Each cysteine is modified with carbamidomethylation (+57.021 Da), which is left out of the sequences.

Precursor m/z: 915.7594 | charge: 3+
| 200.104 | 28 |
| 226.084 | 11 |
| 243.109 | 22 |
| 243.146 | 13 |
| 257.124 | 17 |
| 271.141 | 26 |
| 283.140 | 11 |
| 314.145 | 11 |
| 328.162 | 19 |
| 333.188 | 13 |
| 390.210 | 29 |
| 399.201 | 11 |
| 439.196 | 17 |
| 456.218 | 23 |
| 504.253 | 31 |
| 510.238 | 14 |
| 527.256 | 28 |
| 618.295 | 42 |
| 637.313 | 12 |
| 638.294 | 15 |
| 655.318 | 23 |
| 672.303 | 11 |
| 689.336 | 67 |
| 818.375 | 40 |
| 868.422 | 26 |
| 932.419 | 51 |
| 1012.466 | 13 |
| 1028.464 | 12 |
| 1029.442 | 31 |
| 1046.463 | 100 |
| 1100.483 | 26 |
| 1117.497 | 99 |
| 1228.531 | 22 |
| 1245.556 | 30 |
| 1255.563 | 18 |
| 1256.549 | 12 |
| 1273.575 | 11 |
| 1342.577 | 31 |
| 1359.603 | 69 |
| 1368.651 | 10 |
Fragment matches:
mz,ion
333.188,y3
390.210,y4
504.253,y5
618.295,y6
689.336,y7
818.375,y8
932.419,y9
1046.463,y10
1117.497,y11
1245.556,y12
1359.603,y13
200.104,b3
271.141,b4
328.162,b5
456.218,b6
527.256,b7
655.318,b9
868.422,b12
1273.575,b17
672.303,y7-17
1028.464,y10-18
1029.442,y10-17
1100.483,y11-17
1228.531,y12-17
1342.577,y13-17
439.196,b6-17
510.238,b7-17
637.313,b9-18
638.294,b9-17
1255.563,b17-18
1256.549,b17-17
1368.651,b18-18
243.146,a4
243.109,int NQ
257.124,int AGQ
314.145,int NQA
Best candidate: GAAAGQAGAGGVGSSSSINQANNEANNGGTR - high
Modifications: none; Formula: C105H173N41O46; Precursor mass error: +3.8 ppm; Matched intensity: 96%; Bonds covered: 19 of 30; Taxon: Ramazzottius varieornatus; Precursor neutral mass: 2744.256 Da; Residues whose order the peaks leave open: G1-A3, G8-A9, G10-V12, G13-S17, G29-R31

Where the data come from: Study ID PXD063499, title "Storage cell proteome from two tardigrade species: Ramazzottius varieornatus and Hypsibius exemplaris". Species in the dataset: Ramazzottius varieornatus and Hypsibius exemplaris. Conditions of this sample: material: storage cells; treatment: starved 48 h. The digestion used trypsin. Fragmentation: HCD; instrument: Orbitrap Exploris 480.